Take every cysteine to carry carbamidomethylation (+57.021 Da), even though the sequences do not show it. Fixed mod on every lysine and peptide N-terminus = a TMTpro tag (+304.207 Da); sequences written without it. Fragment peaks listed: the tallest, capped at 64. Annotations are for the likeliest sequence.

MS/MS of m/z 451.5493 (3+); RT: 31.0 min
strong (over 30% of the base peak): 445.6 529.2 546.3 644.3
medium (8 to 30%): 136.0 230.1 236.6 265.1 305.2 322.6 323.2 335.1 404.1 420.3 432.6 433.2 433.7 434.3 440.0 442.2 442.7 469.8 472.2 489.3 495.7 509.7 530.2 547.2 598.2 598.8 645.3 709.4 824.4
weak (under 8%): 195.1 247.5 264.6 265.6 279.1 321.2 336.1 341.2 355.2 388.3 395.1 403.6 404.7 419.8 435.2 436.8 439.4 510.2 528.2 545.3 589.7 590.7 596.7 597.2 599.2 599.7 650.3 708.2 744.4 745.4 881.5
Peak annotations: Imm-Y at 136.0, y3^2 at 236.6, y4^2 at 265.1, y5^2 at 322.6, y2 at 335.1, y6^2 at 404.1, y7^2 at 432.6, prec-18^3 at 445.6, y3 at 472.2, b2 at 489.3, b7^2 at 509.7, b3-18 at 528.2, y4 at 529.2, y4+i at 530.2, b3 at 546.3, b3+i at 547.2, b8^2 at 589.7, y5 at 644.3, y5+i at 645.3, b4 at 709.4, b5 at 824.4, b6 at 881.5
ID: PSGYDGHCR
Est. probability: 0.99
Modifications: only the fixed ones; Elemental formula: C50[13C]7H86N16[15N]2O18S; Calculated monoisotopic mass: 1351.6264 Da; Precursor mass error: -0.2 ppm; Explained intensity: 59%; Precursor neutral mass: 1351.626 Da; Order not fixed by the main ion series: P1-S2

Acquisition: Biological source: Streptomyces formicae. Experimental condition: material: whole-cell biomass; medium: SFM agar; time: 5 days growth. Digestion was done with trypsin. The instrument was Orbitrap Eclipse, and the fragmentation method was CID. Fragments were measured at unit resolution, so match them within 0.5 m/z.